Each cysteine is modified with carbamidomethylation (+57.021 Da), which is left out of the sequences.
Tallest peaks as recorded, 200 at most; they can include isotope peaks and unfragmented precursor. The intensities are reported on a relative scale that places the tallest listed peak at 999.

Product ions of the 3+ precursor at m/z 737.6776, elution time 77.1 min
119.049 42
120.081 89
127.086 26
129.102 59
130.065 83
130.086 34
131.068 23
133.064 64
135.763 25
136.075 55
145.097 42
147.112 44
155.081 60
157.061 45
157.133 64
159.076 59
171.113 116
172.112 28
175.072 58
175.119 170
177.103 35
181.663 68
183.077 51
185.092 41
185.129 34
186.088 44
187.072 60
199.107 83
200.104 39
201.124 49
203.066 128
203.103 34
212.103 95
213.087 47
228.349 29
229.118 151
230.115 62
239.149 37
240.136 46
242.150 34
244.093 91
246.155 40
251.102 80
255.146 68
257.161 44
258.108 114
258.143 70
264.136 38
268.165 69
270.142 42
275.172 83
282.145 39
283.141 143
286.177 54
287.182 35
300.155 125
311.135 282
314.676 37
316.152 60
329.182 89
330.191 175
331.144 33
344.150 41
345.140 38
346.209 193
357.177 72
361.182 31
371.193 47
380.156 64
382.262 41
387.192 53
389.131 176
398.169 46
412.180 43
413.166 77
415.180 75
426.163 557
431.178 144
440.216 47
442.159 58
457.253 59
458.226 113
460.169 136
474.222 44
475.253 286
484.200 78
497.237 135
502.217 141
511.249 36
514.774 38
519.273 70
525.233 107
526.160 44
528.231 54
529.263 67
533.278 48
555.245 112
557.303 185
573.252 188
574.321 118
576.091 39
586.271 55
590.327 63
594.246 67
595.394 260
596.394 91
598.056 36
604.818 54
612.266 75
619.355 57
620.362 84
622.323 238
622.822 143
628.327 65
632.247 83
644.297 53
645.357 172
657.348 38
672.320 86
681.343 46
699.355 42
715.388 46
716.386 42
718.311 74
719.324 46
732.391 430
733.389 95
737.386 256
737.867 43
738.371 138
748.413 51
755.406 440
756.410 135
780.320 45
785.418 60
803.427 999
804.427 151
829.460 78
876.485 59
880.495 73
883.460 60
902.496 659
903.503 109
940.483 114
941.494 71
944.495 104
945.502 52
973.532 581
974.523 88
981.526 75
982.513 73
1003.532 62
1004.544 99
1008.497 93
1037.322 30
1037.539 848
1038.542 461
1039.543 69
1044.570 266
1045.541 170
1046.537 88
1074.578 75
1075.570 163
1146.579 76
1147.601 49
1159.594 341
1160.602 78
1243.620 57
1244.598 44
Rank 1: [-17.0265]-QAQDVSWGM[+15.9949]TAPGGAPTPVADR
Probability: 99%
Modifications: cyclisation to pyroglutamate on the N-terminus and oxidation on M9 | Calculated monoisotopic mass: 2210.0062 Da | Bonds covered: 12 of 21 | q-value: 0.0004 | From protein: Conserved protein (Rv0831c, O53842) | Organism: Mycobacterium tuberculosis | Precursor neutral mass: 2210.011 Da | Residues the ladder does not order: Q1-A2, W7-A11, G14-A15, P16-T17, P18-V19, A20-D21
Marked peaks: y1+ at 175.119; y3+ at 361.182; y5+ at 557.303; y7+ at 755.406; y9+ at 883.460; y10+ at 940.483; y11+ at 1037.539; y11++ at 519.273; b2+ at 183.077; b3+ at 311.135; b4+ at 426.163; b5+ at 525.233; b6+ at 612.266; a2+ at 155.081; a3+ at 283.141; a4+ at 398.169; a5+ at 497.237; GGA internal at 186.088; PGG internal at 212.103; PVA internal at 268.165; y7+ M+1 at 756.410; y10+ M+1 at 941.494; y11+ M+1 at 1038.542; y11+ M+2 at 1039.543
Apparently also in the isolation window: SDIDAAVASAVEAQK, charge 2, m/z 737.87; its peaks: y1+ at 147.112; b2+ at 203.066; y2+ at 275.172; b3+ at 316.152; y3+ at 346.209; b4+ at 431.178; y4+ at 475.253; b5+ at 502.217; b6+ at 573.252; y5+ at 574.321; y6+ at 645.357; b7+ at 672.320; y7+ at 732.391; y8+ at 803.427; y9+ at 902.496; y10+ at 973.532; y11+ at 1044.570; y12+ at 1159.594

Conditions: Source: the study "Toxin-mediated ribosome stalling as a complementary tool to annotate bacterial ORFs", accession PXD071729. This sample is of Mycobacterium tuberculosis H37Rv origin. Protease used: trypsin. Data were collected on Orbitrap Eclipse.